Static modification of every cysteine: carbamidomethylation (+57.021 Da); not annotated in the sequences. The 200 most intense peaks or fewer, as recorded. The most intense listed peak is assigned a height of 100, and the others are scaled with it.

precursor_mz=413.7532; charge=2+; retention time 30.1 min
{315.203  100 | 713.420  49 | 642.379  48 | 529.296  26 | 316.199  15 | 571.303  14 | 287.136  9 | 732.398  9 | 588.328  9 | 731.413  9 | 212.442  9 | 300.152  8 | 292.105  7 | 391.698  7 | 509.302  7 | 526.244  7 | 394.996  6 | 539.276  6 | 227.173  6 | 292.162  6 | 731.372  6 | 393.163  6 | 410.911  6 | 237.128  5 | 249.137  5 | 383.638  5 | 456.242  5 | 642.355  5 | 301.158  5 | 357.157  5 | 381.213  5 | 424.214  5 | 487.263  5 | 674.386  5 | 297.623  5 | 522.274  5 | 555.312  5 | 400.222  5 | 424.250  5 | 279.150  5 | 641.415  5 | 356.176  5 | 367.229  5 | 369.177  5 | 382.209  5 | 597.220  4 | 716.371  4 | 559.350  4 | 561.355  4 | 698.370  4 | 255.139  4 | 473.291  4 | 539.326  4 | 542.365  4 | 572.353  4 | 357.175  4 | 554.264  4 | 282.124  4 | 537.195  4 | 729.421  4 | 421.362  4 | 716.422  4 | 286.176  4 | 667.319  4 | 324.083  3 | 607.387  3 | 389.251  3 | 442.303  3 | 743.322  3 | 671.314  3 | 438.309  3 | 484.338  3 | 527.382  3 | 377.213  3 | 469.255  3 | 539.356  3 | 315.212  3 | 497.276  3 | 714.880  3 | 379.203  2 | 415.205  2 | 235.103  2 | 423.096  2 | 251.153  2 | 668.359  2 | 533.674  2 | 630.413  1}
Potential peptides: {"LALDVPAK": "95%"}
Molecular formula: C38H67N9O11 | Precursor error: -5.0 ppm | Matched intensity: 36% | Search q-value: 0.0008 | Source protein: L-threonine dehydratase catabolic TdcB (CCNA_03750, A0A0H3CE74) | Residues: 360-367
Explained peaks: 315.20 [y_3], 713.42 [y_7], 642.38 [y_6], 529.30 [y_5]

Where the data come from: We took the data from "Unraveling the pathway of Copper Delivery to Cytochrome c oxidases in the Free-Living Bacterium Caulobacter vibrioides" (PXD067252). The sample originates from Caulobacter vibrioides NA1000. Experimental condition: strain: NA1000; material: whole cells. The digest was prepared with trypsin. Mass spectrometer used: timsTOF Pro.